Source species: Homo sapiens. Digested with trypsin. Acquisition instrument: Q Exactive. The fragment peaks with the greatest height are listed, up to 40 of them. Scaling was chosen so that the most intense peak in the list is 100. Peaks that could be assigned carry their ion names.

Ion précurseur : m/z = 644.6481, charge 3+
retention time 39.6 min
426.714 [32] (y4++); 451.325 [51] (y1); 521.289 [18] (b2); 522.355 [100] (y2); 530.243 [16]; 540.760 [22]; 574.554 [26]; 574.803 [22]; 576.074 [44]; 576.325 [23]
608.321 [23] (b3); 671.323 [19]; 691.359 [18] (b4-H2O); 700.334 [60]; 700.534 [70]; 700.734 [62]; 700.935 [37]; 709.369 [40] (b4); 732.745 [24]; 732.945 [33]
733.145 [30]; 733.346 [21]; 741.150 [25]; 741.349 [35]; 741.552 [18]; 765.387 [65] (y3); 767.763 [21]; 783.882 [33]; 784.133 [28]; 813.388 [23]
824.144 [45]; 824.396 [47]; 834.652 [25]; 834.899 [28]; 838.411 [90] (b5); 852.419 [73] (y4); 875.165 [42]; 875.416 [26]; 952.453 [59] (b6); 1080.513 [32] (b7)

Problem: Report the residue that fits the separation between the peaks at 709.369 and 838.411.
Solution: Observed difference: 129.042. Matching residue: glutamate (E). Residue mass: 129.043.

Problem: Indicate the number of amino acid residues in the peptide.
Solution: The peptide has 11 residues.

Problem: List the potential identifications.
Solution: [+304.2071]-SESTENQSY[+79.9663]AK[+304.2071]
How sure: 99%

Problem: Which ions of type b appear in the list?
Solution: b2, b3, b4, b5, b6 and b7.